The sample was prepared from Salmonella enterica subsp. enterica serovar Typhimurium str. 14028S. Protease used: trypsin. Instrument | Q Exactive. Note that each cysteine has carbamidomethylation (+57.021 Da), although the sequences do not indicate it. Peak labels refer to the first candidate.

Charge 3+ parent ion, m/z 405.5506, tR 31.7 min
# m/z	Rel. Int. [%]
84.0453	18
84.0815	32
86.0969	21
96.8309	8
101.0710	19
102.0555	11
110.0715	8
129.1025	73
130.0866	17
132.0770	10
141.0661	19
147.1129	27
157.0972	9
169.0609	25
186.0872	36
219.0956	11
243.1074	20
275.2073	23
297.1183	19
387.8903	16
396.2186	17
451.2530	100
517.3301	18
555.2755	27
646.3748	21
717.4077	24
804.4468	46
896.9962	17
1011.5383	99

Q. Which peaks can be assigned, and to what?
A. 147.1129 = y(1), 275.2073 = y(2), 517.3301 = y(4), 646.3748 = y(5), 717.4077 = y(6), 804.4468 = y(7), 451.2530 = y(8)++, 186.0872 = b(2), 129.1025 = y(1)-H2O, 130.0866 = y(1)-NH3, 1011.5383 = y(9)-H2O, 169.0609 = b(2)-NH3, 297.1183 = b(3)-NH3, 243.1074 = int. NQ, 84.0453 = imm. E-H2O, 84.0815 = imm. K-NH3, 86.0969 = imm. L/I, 101.0710 = imm. Q, 102.0555 = imm. E

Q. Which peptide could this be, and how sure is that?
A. ANQPSAEELKK, secure, 99%